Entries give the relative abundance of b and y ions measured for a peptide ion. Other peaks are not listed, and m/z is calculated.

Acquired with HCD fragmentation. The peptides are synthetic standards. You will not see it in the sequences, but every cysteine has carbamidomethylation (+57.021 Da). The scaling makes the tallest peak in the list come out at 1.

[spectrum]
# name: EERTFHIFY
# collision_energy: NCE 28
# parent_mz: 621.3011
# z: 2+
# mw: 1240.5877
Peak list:
182.081 ... 0.060 y_1
329.150 ... 0.340 y_2
400.688 ... 1.000 b_6(2+)
442.234 ... 0.020 y_3
457.230 ... 0.600 b_7(2+)
516.241 ... 0.010 b_4
530.764 ... 0.330 b_8(2+)
556.780 ... 0.040 y_8(2+)
579.293 ... 0.020 y_4
663.310 ... 0.100 b_5
800.369 ... 0.640 b_6
913.453 ... 0.330 b_7
1060.521 ... 0.010 b_8

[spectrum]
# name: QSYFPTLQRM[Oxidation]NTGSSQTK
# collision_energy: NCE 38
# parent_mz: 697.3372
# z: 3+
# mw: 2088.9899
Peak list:
147.113 ... 0.796 y_1
216.098 ... 0.815 b_2
248.160 ... 1.000 y_2
376.219 ... 0.074 y_3
379.161 ... 0.685 b_3
463.251 ... 0.222 y_4
550.283 ... 0.093 y_5
607.305 ... 0.278 y_6
627.299 ... 0.111 y_11(2+)
683.841 ... 0.185 y_12(2+)
708.352 ... 0.241 y_7
724.330 ... 0.056 b_6
734.365 ... 0.278 y_13(2+)
782.891 ... 0.500 y_14(2+)
822.395 ... 0.074 y_8
856.425 ... 0.093 y_15(2+)
1125.532 ... 0.278 y_10
1253.590 ... 0.185 y_11

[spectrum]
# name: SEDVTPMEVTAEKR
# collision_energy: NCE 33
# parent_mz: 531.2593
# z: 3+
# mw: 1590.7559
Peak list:
175.119 ... 0.080 y_1
217.082 ... 0.350 b_2
302.674 ... 0.020 y_5(2+)
303.214 ... 0.120 y_2
332.109 ... 0.290 b_3
352.208 ... 0.020 y_6(2+)
416.730 ... 0.030 y_7(2+)
431.177 ... 0.020 b_4
432.257 ... 0.030 y_3
482.250 ... 0.080 y_8(2+)
503.294 ... 0.080 y_4
530.776 ... 1.000 y_9(2+)
532.225 ... 0.020 b_5
581.300 ... 0.420 y_10(2+)
604.341 ... 0.260 y_5
629.278 ... 0.010 b_6
630.834 ... 0.030 y_11(2+)
688.348 ... 0.110 y_12(2+)
703.410 ... 0.200 y_6
832.452 ... 0.290 y_7
963.493 ... 0.140 y_8
1060.546 ... 0.320 y_9
1161.593 ... 0.030 y_10

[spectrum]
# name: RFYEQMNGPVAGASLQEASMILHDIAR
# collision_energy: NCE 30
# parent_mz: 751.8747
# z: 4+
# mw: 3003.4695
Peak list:
175.119 ... 0.150 y_1
246.156 ... 0.070 y_2
304.177 ... 0.070 b_2
359.240 ... 0.120 y_3
362.674 ... 0.030 b_5(2+)
419.251 ... 0.030 y_7(2+)
467.240 ... 0.140 b_3
474.267 ... 0.150 y_4
513.727 ... 0.350 b_8(2+)
528.287 ... 0.040 y_9(2+)
562.253 ... 0.040 b_9(2+)
563.805 ... 0.020 y_10(2+)
596.283 ... 0.230 b_4
611.326 ... 0.360 y_5
611.787 ... 0.040 b_10(2+)
628.327 ... 0.160 y_11(2+)
647.306 ... 0.020 b_11(2+)
660.351 ... 0.170 y_19(3+)
675.817 ... 0.020 b_12(2+)
692.356 ... 0.150 y_12(2+)
711.335 ... 0.030 b_13(2+)
717.372 ... 0.080 y_21(3+)
724.341 ... 0.390 b_5
748.898 ... 0.170 y_13(2+)
792.414 ... 0.300 y_14(2+)
827.933 ... 0.220 y_15(2+)
837.494 ... 0.170 y_7
855.382 ... 0.290 b_6
856.443 ... 1.000 y_16(2+)
891.962 ... 0.720 y_17(2+)
941.496 ... 0.180 y_18(2+)
968.535 ... 0.200 y_8
969.425 ... 0.240 b_7
990.023 ... 0.190 y_19(2+)
1018.533 ... 0.110 y_20(2+)
1026.446 ... 0.560 b_8
1055.567 ... 0.290 y_9
1075.555 ... 0.070 y_21(2+)
1126.604 ... 0.230 y_10
1222.567 ... 0.070 b_10
1255.646 ... 0.190 y_11
1383.705 ... 0.120 y_12

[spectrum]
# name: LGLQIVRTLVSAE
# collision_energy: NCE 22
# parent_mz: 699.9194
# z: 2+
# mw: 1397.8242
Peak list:
148.060 ... 0.310 y_1
171.113 ... 0.020 b_2
219.098 ... 0.290 y_2
284.197 ... 0.060 b_3
306.130 ... 1.000 y_3
405.198 ... 0.350 y_4
412.255 ... 0.180 b_4
441.282 ... 0.040 b_8(2+)
497.824 ... 0.290 b_9(2+)
518.282 ... 0.040 y_5
525.340 ... 0.170 b_5
547.358 ... 0.500 b_10(2+)
558.325 ... 0.060 y_10(2+)
590.874 ... 0.470 b_11(2+)
614.867 ... 0.060 y_11(2+)
619.330 ... 0.050 y_6
624.408 ... 0.100 b_6
626.393 ... 0.180 b_12(2+)
643.377 ... 0.010 y_12(2+)
775.431 ... 0.180 y_7
780.509 ... 0.080 b_7
874.499 ... 0.220 y_8
881.557 ... 0.060 b_8
987.583 ... 0.160 y_9
994.641 ... 0.360 b_9
1093.709 ... 0.890 b_10
1115.642 ... 0.070 y_10
1180.741 ... 0.150 b_11
1251.778 ... 0.040 b_12
1285.747 ... 0.010 y_12

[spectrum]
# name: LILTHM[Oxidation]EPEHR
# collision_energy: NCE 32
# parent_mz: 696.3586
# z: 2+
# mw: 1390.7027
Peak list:
175.119 ... 0.460 y_1
227.175 ... 1.000 b_2
312.178 ... 0.800 y_2
340.259 ... 0.150 b_3
441.220 ... 0.050 y_3
441.307 ... 0.090 b_4
476.209 ... 0.660 y_7(2+)
526.733 ... 0.490 y_8(2+)
538.273 ... 0.880 y_4
578.366 ... 0.110 b_5
583.275 ... 0.670 y_9(2+)
639.817 ... 0.180 y_10(2+)
667.316 ... 0.430 y_5
725.401 ... 0.060 b_6
814.351 ... 0.590 y_6
854.444 ... 0.130 b_7
951.410 ... 0.490 y_7
1052.458 ... 0.470 y_8
1080.539 ... 0.070 b_9
1165.542 ... 0.300 y_9

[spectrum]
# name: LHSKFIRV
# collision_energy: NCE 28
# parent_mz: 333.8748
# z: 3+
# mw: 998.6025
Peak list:
118.086 ... 0.021 y_1
233.642 ... 0.021 b_4(2+)
251.150 ... 0.479 b_2
267.674 ... 0.083 y_4(2+)
274.187 ... 0.312 y_2
307.176 ... 0.031 b_5(2+)
331.721 ... 0.031 y_5(2+)
338.182 ... 0.104 b_3
375.237 ... 0.146 y_6(2+)
387.271 ... 0.958 y_3
443.767 ... 0.812 y_7(2+)
466.277 ... 0.021 b_4
534.340 ... 1.000 y_4
613.346 ... 0.021 b_5
662.435 ... 0.354 y_5
749.467 ... 0.656 y_6

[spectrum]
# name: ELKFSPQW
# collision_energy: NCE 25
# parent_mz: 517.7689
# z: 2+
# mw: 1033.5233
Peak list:
205.097 ... 0.950 y_1
333.156 ... 0.060 y_2
351.695 ... 0.020 b_6(2+)
415.724 ... 0.130 b_7(2+)
430.208 ... 0.370 y_3
518.297 ... 0.270 b_4
605.329 ... 0.360 b_5
702.382 ... 0.140 b_6
830.441 ... 1.000 b_7

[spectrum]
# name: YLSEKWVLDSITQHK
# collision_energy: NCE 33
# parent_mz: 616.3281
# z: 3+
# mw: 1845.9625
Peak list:
147.113 ... 0.270 y_1
277.155 ... 0.450 b_2
284.172 ... 0.620 y_2
313.685 ... 0.040 y_5(2+)
357.201 ... 0.120 y_6(2+)
364.187 ... 0.070 b_3
412.230 ... 0.110 y_3
414.714 ... 0.110 y_7(2+)
471.256 ... 0.100 y_8(2+)
493.229 ... 0.030 b_4
513.278 ... 0.770 y_4
613.830 ... 0.030 y_10(2+)
621.324 ... 0.090 b_5
626.362 ... 0.240 y_5
677.878 ... 0.270 y_11(2+)
713.394 ... 0.720 y_6
742.399 ... 0.040 y_12(2+)
785.915 ... 0.580 y_13(2+)
807.404 ... 0.300 b_6
828.421 ... 1.000 y_7
842.457 ... 0.200 y_14(2+)
906.472 ... 0.340 b_7
941.505 ... 0.770 y_8
1040.573 ... 0.520 y_9
1221.615 ... 0.040 b_10
1226.653 ... 0.390 y_10

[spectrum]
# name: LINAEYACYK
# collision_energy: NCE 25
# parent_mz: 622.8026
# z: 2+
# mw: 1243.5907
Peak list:
147.113 ... 0.020 y_1
227.175 ... 0.350 b_2
310.176 ... 0.030 y_2
341.218 ... 0.130 b_3
412.255 ... 0.050 b_4
470.207 ... 0.070 y_3
509.719 ... 0.070 y_8(2+)
541.244 ... 0.100 y_4
541.298 ... 0.030 b_5
566.261 ... 0.040 y_9(2+)
704.307 ... 0.230 y_5
833.350 ... 0.250 y_6
904.387 ... 0.230 y_7
1018.430 ... 1.000 y_8
1131.514 ... 0.040 y_9

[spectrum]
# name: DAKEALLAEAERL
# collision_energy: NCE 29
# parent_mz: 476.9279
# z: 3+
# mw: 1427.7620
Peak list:
132.102 ... 0.070 y_1
187.071 ... 0.020 b_2
244.645 ... 0.030 y_4(2+)
288.203 ... 0.150 y_2
309.166 ... 0.010 y_5(2+)
314.669 ... 0.030 b_6(2+)
315.166 ... 0.060 b_3
344.685 ... 0.060 y_6(2+)
371.211 ... 0.050 b_7(2+)
401.227 ... 0.030 y_7(2+)
406.729 ... 0.030 b_8(2+)
417.246 ... 0.250 y_3
444.209 ... 0.060 b_4
488.283 ... 1.000 y_4
515.246 ... 0.300 b_5
617.325 ... 0.910 y_5
621.856 ... 0.010 y_11(2+)
628.330 ... 0.940 b_6
688.362 ... 0.910 y_6
741.414 ... 0.290 b_7
801.446 ... 0.090 y_7
812.451 ... 0.070 b_8
941.494 ... 0.010 b_9

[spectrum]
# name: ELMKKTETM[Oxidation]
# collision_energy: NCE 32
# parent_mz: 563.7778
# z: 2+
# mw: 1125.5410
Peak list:
166.053 ... 1.000 y_1
243.134 ... 0.460 b_2
267.101 ... 0.360 y_2
377.194 ... 0.080 y_6(2+)
442.714 ... 0.400 y_7(2+)
481.255 ... 0.080 b_8(2+)
499.256 ... 0.270 y_8(2+)
625.286 ... 0.390 y_5
731.412 ... 0.080 b_6
753.381 ... 0.480 y_6
860.455 ... 0.110 b_7
884.422 ... 0.700 y_7
961.502 ... 0.090 b_8